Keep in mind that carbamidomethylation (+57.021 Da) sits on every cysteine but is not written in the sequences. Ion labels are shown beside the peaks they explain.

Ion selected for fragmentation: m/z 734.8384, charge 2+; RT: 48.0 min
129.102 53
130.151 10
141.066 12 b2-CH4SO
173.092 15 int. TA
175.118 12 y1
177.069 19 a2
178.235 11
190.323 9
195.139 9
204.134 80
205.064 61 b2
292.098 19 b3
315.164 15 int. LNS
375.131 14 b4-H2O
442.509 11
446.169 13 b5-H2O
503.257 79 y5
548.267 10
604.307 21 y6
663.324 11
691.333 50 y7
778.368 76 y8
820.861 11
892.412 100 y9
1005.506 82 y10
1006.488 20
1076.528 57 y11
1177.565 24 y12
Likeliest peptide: M[Oxidation]GSTALNSSTPSGSR
Conf.: very high
Could also be: none
Elemental formula: C56H97N19O25S; Backbone bonds with an ion: 10 of 14; Stretches of unproven order: M1-G2, P11-S14

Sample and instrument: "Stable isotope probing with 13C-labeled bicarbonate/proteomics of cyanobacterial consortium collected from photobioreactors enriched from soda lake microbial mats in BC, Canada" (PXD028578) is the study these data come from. Sample conditions: organism: cyanobacterial consortium (Candidatus Phormidium alkaliphilum with heterotrophic bacteria); material: cell pellet; treatment: 13C-bicarbonate (2% 13C); setting: stirred photobioreactor, 16:8 h light:dark. Protease used: trypsin. Spectra from Q Exactive, fragmentation method HCD.